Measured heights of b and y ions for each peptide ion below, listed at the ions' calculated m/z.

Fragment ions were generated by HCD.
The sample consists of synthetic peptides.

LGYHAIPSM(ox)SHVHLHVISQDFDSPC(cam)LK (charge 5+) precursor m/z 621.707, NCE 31
147.11	39	y1
171.11	13	b2
259.14	15	y4^2
260.20	17	y2
302.66	8	y5^2
420.22	21	b8^2
420.23	21	y3
471.24	11	b4
517.28	83	y4
542.27	24	b5
566.28	57	b15^3
599.30	46	y15^3
599.31	46	b16^3
604.31	67	y5
637.00	25	b17^3
655.36	30	b6
666.01	21	b18^3
708.70	15	b19^3
719.34	100	y6
723.85	11	b13^2
747.04	90	b20^3
780.39	12	b14^2
848.92	26	b15^2
866.41	15	y7
898.44	23	y15^2
898.46	23	b16^2
955.00	13	b17^2

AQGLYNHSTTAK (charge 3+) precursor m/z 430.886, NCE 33
147.11	100	y1
200.10	78	b2
218.15	29	y2
257.12	17	b3
322.67	16	y6^2
379.69	35	y7^2
420.25	25	y4
461.22	100	y8^2
507.28	54	y5
517.77	21	y9^2
546.28	96	y10^2
644.34	62	y6
758.38	53	y7
921.44	45	y8

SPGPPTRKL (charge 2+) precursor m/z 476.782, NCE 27
132.10	1	y1
185.09	20	b2
242.11	12	b3
260.20	2	y2
307.70	1	y5^2
339.17	3	b4
356.23	52	y6^2
384.74	100	y7^2
411.24	8	b8^2
416.30	1	y3
433.27	61	y8^2
517.35	2	y4
614.40	39	y5
693.37	1	b7
711.45	30	y6
768.47	58	y7
821.46	1	b8

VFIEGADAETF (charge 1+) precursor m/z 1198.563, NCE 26
166.09	2	y1
247.14	32	b2
267.13	9	y2
360.23	24	b3
396.18	6	y3
467.21	2	y4
489.27	35	b4
546.29	18	b5
582.24	5	y5
617.33	56	b6
653.28	7	y6
710.30	24	y7
732.36	88	b7
803.39	88	b8
839.34	33	y8
932.44	100	b9
952.43	19	y9
1033.48	47	b10
1099.49	3	y10

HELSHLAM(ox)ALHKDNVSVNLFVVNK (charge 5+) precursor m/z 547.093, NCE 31
131.08	3	y2^2
147.11	23	y1
230.15	6	y4^2
261.16	62	y2
267.11	19	b2
302.65	21	b5^2
303.68	10	y5^2
359.19	16	b6^2
360.22	69	y3
360.23	69	y6^2
394.71	14	b7^2
459.29	96	y4
467.22	5	b4
468.22	19	b8^2
503.74	17	b9^2
538.30	12	y14^3
538.60	8	b14^3
560.28	5	b10^2
571.62	11	b15^3
600.63	43	b16^3
604.28	22	b5
606.36	100	y5
633.66	27	b17^3
671.67	38	b18^3
709.37	7	b19^3
717.37	7	b6
719.45	23	y6
833.49	21	y7
856.93	8	b15^2
900.45	7	b16^2
949.98	6	b17^2

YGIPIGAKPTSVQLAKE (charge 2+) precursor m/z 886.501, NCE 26
221.09	7	b2
276.16	22	y2
334.18	7	b3
347.19	12	y3
431.23	6	b4
460.28	6	y4
543.30	1	b11^2
544.31	4	b5
588.34	4	y5
601.33	3	b6
614.85	3	y12^2
656.87	5	b13^2
671.39	1	y13^2
672.37	6	b7
687.40	1	y6
713.41	4	b14^2
719.92	100	y14^2
748.93	3	b15^2
774.44	1	y7
776.46	5	y15^2
800.47	4	b8
804.97	2	y16^2
812.97	3	b16^2
875.48	1	y8
897.52	1	b9
972.54	20	y9
998.57	1	b10
1085.60	1	b11
1100.63	5	y10
1171.67	2	y11
1184.67	3	b12
1228.69	10	y12
1312.73	4	b13
1341.77	3	y13
1425.81	5	b14
1438.83	10	y14
1496.85	8	b15